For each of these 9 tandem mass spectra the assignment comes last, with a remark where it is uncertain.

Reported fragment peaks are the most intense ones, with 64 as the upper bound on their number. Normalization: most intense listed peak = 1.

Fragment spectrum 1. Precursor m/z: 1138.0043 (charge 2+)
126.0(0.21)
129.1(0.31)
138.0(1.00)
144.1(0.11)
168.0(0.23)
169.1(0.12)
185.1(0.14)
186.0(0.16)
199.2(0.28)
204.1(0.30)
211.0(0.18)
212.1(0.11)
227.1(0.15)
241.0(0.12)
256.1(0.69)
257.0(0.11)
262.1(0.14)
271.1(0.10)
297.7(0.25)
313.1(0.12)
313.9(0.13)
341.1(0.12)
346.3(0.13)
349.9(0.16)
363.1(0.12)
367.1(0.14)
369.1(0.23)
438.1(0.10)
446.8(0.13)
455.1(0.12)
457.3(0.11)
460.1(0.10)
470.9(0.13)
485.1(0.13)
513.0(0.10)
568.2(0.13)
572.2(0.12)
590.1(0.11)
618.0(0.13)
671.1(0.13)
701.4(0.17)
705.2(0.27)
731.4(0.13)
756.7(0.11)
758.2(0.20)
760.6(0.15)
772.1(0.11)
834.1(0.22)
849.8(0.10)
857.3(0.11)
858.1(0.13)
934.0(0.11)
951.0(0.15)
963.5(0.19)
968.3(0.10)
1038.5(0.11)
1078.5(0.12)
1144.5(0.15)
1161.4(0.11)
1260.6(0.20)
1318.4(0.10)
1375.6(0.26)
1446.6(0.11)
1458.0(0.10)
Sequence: AALLAQYADVT(+79.97)DEEDEADKK
Assignment confidence: 98%
Molecular formula: C93H148N23O41P
Order taken from the database: A1-L3, A5-Q6, A8-T11, E16-K20
Peak annotations: 256.1 is b3, 129.1 is y1-H2O, 705.2 is y6, 1375.6 is y12-H3PO4, 369.1 is b4, 834.1 is y7, 1260.6 is y11-H3PO4, 963.5 is y8, 731.4 is b7, 568.2 is b6, 1078.5 is y9, 572.2 is y5-H2O, 341.1 is a4, 1446.6 is y13-H3PO4, 1161.4 is y10-H3PO4, 590.1 is y5

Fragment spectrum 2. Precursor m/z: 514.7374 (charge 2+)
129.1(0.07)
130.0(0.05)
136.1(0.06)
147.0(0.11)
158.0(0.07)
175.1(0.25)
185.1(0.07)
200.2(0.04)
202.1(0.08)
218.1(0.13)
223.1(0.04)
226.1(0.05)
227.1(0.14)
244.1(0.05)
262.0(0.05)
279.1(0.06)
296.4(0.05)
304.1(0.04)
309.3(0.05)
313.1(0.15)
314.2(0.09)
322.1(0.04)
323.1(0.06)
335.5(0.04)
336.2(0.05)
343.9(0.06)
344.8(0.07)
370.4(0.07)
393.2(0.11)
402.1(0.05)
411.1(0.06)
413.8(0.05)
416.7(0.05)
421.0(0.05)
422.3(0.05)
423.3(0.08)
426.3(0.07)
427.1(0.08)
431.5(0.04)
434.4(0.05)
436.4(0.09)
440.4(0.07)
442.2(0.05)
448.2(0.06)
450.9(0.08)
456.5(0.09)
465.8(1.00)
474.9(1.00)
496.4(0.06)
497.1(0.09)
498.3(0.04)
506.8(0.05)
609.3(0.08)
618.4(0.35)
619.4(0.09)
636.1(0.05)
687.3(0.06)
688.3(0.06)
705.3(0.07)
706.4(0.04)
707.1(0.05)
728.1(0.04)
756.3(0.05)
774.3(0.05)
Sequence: SRS(+79.97)PQAFR
Assignment confidence: 98%
Molecular formula: C40H66N15O15P
Order taken from the database: S1-R2, P4-A6
Peak annotations: 465.8 is precursor-H3PO4++, 618.4 is y5, 175.1 is y1, 313.1 is b3-H3PO4, 227.1 is b2-NH3, 393.2 is y3 or b3-H2O, 619.4 is y5 iso1, 609.3 is b6-H3PO4, 158.0 is y1-NH3, 411.1 is b3, 687.3 is y6-H3PO4, 226.1 is b2-H2O, 756.3 is b7-H3PO4, 244.1 is b2, 707.1 is b6, 322.1 is y2, 304.1 is y2-H2O

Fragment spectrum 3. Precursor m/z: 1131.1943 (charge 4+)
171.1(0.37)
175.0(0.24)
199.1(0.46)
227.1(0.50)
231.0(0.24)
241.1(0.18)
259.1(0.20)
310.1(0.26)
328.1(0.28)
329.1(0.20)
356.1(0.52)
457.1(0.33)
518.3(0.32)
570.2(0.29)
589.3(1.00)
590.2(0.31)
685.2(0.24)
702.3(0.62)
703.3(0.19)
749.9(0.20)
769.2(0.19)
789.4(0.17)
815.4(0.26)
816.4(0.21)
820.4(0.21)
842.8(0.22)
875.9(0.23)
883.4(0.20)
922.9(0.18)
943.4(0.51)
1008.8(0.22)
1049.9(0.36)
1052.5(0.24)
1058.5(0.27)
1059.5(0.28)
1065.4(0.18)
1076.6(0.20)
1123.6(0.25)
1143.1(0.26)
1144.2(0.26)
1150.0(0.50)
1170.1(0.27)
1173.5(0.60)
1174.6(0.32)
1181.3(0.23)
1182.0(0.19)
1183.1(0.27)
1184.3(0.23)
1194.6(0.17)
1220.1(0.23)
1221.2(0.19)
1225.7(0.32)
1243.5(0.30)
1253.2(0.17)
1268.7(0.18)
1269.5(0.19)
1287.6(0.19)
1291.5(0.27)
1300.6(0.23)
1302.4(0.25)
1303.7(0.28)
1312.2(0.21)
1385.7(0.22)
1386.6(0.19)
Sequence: TPEELDDS(+79.97)DFETEDFDVRS(+79.97)RT(+79.97)S(+79.97)VQTEDDQLIAGQSAR
Assignment confidence: 20%
Other candidates: TPEELDDS(+79.97)DFETEDFDVRS(+79.97)RTS(+79.97)VQT(+79.97)EDDQLIAGQSAR, probability 15%; TPEELDDS(+79.97)DFETEDFDVRSRT(+79.97)S(+79.97)VQT(+79.97)EDDQLIAGQSAR, probability 10%; TPEELDDS(+79.97)DFETEDFDVRS(+79.97)RT(+79.97)SVQT(+79.97)EDDQLIAGQSAR, probability 10%
The fragments leave the site open.
Peak annotations for the first candidate: 589.3 is y6, 702.3 is y7, 1173.5 is y11, 943.4 is y9, 199.1 is b2, 171.1 is a2, 457.1 is b4, 1174.6 is y11 iso1, 518.3 is y5, 590.2 is y6 iso1, 570.2 is b5, 328.1 is b3, 1058.5 is y10, 310.1 is b3-H2O, 815.4 is y8, 175.0 is y1, 685.2 is b6, 1385.7 is y13-H2O, 1287.6 is y22-H3PO4++, 703.3 is y7 iso1, 1194.6 is b19++

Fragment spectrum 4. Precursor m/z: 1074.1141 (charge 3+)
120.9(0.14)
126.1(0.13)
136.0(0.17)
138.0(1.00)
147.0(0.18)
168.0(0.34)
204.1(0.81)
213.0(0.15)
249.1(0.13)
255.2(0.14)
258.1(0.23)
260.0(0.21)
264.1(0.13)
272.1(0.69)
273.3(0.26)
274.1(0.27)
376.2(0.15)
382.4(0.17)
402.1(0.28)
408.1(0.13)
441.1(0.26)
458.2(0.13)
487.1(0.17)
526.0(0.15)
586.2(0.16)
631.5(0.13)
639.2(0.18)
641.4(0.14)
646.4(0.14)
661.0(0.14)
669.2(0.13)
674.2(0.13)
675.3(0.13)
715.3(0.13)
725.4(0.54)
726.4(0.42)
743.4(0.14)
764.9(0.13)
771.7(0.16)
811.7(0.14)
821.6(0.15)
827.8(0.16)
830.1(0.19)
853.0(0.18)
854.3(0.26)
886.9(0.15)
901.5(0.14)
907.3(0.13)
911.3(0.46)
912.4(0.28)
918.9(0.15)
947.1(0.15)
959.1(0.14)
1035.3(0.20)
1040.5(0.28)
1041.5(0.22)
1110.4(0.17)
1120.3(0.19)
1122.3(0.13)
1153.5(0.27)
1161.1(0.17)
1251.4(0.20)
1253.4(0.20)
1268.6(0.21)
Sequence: no confident match

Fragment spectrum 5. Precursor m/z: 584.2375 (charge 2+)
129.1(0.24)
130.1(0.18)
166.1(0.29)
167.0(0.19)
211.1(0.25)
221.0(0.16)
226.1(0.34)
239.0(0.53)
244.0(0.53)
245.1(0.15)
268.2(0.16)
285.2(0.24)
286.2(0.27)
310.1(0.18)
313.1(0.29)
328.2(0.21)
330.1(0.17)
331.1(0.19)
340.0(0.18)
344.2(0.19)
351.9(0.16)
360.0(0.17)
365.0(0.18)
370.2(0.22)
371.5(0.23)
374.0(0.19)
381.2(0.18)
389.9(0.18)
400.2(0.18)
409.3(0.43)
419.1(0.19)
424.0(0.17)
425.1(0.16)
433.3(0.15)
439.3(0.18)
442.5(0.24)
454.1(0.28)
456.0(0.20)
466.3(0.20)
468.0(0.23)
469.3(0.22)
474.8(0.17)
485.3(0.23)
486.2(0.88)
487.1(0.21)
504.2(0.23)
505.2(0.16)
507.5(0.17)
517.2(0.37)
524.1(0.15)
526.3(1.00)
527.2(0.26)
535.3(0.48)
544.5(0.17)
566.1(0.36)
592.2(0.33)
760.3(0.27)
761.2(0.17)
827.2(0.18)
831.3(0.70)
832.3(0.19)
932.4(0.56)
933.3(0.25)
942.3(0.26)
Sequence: HTASGS(+79.97)SESPK
Assignment confidence: 35%
Other candidates: HTASGSS(+79.97)ESPK, probability 30%; HTAS(+79.97)GSSESPK, probability 25%; HTASGSSES(+79.97)PK, probability 5%
The fragments leave the site open.
Peak annotations for the first candidate: 831.3 is y9-H3PO4, 932.4 is y10-H3PO4, 239.0 is b2, 244.0 is y2, 535.3 is precursor-H3PO4++, 226.1 is y2-H2O, 313.1 is y3-H2O, 454.1 is b5, 760.3 is y8-H3PO4, 211.1 is a2, 933.3 is y10-H3PO4 iso1, 129.1 is y1-H2O, 331.1 is y3, 832.3 is y9-H3PO4 iso1, 310.1 is b3, 761.2 is y8-H3PO4 iso1, 221.0 is b2-H2O

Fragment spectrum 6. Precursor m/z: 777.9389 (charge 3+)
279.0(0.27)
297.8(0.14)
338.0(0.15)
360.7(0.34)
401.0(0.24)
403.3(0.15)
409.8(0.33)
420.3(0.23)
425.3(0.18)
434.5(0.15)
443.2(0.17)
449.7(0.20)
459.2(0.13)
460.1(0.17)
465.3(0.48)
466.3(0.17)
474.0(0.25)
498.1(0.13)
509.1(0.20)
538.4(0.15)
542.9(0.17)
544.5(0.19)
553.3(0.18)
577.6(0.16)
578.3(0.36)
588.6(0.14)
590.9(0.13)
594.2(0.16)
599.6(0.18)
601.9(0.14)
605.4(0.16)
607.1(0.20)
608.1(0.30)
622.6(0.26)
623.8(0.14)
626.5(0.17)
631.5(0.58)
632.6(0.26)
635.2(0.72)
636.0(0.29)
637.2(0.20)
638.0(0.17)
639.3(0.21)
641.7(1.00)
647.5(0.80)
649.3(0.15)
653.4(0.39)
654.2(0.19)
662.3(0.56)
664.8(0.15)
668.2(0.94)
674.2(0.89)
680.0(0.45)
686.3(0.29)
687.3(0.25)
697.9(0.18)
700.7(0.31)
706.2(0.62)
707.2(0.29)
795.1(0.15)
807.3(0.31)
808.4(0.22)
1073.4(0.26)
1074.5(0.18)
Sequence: no reliable match

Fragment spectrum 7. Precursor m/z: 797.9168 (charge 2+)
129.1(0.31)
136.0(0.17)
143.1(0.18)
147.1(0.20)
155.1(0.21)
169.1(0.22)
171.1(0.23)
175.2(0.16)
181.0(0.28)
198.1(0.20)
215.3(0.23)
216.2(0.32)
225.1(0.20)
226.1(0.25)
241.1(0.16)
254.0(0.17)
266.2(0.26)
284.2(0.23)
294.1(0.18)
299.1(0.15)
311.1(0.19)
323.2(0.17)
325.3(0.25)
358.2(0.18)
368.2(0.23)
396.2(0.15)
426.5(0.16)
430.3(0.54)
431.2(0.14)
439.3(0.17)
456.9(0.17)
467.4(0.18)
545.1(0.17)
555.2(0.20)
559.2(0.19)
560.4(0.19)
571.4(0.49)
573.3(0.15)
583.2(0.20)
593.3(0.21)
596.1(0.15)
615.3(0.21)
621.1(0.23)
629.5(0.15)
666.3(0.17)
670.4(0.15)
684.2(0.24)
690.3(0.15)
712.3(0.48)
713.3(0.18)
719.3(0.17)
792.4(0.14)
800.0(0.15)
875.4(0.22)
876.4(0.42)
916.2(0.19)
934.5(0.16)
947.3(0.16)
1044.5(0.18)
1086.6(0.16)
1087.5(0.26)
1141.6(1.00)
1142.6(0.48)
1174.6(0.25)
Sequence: RAKPPPPPPAKS(+79.97)DR via the M+1 peak
Assignment confidence: 60%
Other candidates: PGLKPAPRPST(+79.97)QHK via the M+1 peak, probability 15%
Peak annotations for the first candidate: 1141.6 is y10, 571.4 is y10++, 1142.6 is y10 iso1, 129.1 is a1, 1044.5 is y9, 456.9 is y3, 175.2 is y1, 947.3 is y8, 629.5 is b6-H2O

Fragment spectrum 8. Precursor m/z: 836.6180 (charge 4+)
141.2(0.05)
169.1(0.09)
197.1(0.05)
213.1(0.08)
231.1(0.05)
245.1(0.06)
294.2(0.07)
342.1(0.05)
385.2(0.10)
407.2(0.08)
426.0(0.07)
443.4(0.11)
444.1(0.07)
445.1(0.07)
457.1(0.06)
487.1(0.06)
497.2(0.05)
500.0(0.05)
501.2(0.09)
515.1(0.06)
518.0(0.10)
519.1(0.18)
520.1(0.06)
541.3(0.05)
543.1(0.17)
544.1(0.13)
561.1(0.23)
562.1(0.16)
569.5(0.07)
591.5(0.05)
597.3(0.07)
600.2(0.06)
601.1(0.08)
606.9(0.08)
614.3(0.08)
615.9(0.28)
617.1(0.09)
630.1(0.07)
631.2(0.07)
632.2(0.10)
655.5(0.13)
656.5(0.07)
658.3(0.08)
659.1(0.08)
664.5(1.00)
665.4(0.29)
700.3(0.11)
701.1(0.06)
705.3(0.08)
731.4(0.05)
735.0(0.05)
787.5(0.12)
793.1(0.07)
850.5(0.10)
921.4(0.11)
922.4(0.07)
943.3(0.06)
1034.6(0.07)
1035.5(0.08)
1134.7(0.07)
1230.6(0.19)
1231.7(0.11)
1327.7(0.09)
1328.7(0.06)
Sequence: no confident match

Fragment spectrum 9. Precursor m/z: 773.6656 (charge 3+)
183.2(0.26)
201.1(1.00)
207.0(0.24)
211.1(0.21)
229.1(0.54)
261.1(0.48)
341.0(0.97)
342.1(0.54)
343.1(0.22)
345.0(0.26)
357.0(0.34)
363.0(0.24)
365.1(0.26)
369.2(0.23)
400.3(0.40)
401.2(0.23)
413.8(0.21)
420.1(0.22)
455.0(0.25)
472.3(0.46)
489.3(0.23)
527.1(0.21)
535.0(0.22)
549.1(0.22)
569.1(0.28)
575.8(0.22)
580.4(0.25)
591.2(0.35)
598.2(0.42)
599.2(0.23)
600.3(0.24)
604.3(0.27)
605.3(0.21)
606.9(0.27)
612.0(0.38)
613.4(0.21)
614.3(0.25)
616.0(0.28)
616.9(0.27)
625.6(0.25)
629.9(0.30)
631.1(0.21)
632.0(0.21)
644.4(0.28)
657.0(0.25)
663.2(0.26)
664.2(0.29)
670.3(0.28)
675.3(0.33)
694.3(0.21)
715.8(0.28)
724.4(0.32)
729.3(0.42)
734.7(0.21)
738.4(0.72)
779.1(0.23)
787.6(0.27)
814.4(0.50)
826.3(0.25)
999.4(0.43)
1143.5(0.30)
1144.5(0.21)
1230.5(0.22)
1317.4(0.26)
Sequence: EVMESAVGTSSGSGQSEES(+79.97)PRK
Assignment confidence: 98%
Molecular formula: C88H148N27O42PS
Order taken from the database: E1-V2, M3-E4, S5-V7, G8-S13, G14-S19, P20-K22
Peak annotations: 201.1 is a2, 738.4 is y15-H3PO4++, 229.1 is b2, 814.4 is y7-H3PO4, 999.4 is y9-H3PO4, 598.2 is y5-H3PO4, 400.3 is y3, 612.0 is b13++, 616.0 is y12-H3PO4++, 787.6 is y15++, 489.3 is b4, 211.1 is b2-H2O

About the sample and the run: Origin (species): Mus musculus. Acquisition was done on Orbitrap Fusion Lumos. Fragment m/z values are accurate only to about 0.5.